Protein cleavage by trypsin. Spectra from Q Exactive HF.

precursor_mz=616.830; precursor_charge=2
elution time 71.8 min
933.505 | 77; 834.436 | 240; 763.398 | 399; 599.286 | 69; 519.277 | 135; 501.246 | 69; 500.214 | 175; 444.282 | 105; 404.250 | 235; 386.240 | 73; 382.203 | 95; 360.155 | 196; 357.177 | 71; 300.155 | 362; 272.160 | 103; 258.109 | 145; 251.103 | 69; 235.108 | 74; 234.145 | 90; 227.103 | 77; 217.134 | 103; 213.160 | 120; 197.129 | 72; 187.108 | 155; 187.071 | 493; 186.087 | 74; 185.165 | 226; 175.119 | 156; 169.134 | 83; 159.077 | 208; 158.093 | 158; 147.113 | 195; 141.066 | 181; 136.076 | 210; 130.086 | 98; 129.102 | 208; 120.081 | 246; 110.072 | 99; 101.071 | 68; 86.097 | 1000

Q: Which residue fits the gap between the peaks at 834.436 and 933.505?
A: Peak-to-peak difference 99.069; matches valine (V), residue mass 99.068.

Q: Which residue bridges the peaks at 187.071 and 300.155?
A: That is a gap of 113.084, so it matches leucine or isoleucine (L/I) (residue mass 113.084).

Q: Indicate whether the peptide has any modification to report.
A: Nope.

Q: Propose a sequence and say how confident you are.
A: GEIVAPFDGTVK (prob. 0.99)

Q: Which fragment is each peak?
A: 86.097 is Imm-L/I | 120.081 is Imm-F | 129.102 is y1-H2O+ | 130.086 is y1-NH3+ | 147.113 is y1+ | 159.077 is a2+ | 185.165 is internal IV-CO | 187.071 is b2+ | 213.160 is internal IV | 272.160 is a3+ | 300.155 is b3+ | 360.155 is internal PFD | 382.203 is y7++ | 386.240 is y4-H2O+ | 404.250 is y4+ | 519.277 is y5+ | 763.398 is y7+ | 834.436 is y8+ | 933.505 is y9+

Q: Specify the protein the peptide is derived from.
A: PTS system glucoside-specific EIICBA component (glcB, Q99R97), residues 579 to 590.

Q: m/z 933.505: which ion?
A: m/z 933.505 is identified as y9+, representing the last 9 residues (VAPFDGTVK), charge 1+.

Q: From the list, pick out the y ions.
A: y1, y4, y5, y7, y8 and y9.